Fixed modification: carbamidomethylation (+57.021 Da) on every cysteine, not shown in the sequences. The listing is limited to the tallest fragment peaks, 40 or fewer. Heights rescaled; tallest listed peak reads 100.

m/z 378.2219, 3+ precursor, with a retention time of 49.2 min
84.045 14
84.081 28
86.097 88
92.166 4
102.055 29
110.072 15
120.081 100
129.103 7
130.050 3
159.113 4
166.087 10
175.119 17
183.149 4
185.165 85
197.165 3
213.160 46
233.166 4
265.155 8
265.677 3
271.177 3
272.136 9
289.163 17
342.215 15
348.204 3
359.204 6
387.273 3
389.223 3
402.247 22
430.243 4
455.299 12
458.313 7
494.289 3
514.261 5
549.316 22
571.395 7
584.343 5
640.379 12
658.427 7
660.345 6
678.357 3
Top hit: KAAALEFLNR (high, 99%)
Modified residues: none
Calculated monoisotopic mass: 1131.6400 Da
Mass error: +3.4 ppm
Matched intensity: 60%
From protein: Stress-induced-phosphoprotein 1 (Stip1, Q60864)
Location: 78-87
Marked peaks:
175.119 y_1 +R
289.163 y_2 +N
402.247 y_3 +L
549.316 y_4 +F
678.357 y_5 +E
271.177 b_3 +KAA
342.215 b_4 +A
455.299 b_5 +L
584.343 b_6 +E
272.136 y_2-NH3
660.345 y_5-H2O
84.045 immonium E-H2O
84.081 immonium K-NH3
86.097 immonium L/I
102.055 immonium E
120.081 immonium F

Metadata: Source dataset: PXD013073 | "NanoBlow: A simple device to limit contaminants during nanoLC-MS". Sample: Mus musculus. The sample: material: brain tryptic digest; dose: 100 ng peptide injected. Cleavage enzyme: trypsin. Spectra were acquired by HCD fragmentation; the instrument was Q Exactive.